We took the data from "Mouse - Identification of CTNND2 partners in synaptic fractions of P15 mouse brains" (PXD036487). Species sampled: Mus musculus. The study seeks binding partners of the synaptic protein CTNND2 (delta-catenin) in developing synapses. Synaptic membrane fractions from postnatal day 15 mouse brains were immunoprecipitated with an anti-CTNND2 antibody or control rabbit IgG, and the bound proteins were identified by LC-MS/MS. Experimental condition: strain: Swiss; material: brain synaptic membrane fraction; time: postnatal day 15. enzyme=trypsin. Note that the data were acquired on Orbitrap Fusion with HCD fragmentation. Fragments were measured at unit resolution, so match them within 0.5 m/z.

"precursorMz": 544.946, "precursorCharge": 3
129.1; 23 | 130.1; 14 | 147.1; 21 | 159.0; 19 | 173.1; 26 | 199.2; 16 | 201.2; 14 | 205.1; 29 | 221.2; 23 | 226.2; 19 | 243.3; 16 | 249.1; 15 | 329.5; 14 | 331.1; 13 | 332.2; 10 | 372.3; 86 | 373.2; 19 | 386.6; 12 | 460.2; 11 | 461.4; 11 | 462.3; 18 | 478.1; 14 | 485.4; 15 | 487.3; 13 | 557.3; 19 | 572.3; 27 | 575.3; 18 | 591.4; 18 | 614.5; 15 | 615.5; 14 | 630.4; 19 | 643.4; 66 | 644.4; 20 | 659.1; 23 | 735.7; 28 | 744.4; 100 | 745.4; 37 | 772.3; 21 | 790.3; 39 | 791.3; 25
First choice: QSDPFTNVTASLPQK - 98%
Matched intensity: 57%; Bond coverage: 8 of 14
Fragment annotation: y1-H2O at 129.1, y1 at 147.1, y4++ at 243.3, b3 at 331.1, y3 at 372.3, y3 isotope at 373.2, y4 at 485.4, b5-H2O at 557.3, y5 at 572.3, y6 at 643.4, y6 isotope at 644.4, y7 at 744.4, y7 isotope at 745.4, b7-H2O at 772.3, b7 at 790.3, b7 isotope at 791.3